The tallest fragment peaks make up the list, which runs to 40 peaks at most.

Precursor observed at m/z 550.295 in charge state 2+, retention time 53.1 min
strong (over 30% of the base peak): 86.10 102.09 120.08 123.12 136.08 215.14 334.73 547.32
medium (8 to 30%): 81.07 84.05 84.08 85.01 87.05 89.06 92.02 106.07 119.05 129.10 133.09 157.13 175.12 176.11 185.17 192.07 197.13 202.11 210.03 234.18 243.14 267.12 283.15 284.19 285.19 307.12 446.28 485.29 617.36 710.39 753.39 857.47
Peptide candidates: {"ELFYTAVTR": "almost certain, 99%"}
PTMs: none
Calculated monoisotopic mass: 1098.5710 Da
Explained intensity: 44%
Bonds covered: 5 of 8
From protein: RecBCD enzyme subunit RecD (recD, A0QS28)
Protein positions: 509-517
Residues the ladder does not order: E1-L2, A6-T8
Identified fragments: 120.08 is immonium F | 86.10 is immonium L/I | 215.14 is a2 | 136.08 is immonium Y | 547.32 is y5 | 710.39 is y6 | 857.47 is y7 | 175.12 is y1 | 84.05 is immonium E-H2O | 446.28 is y4 | 243.14 is b2

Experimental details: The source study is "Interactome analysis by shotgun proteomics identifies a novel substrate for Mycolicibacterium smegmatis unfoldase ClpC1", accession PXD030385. Organism(s): Mycolicibacterium smegmatis MC2 155. Conditions of this sample: strain: MC2155; treatment: anti-FLAG co-immunoprecipitation. The peptides result from digestion with trypsin. Note that the instrument was Q Exactive.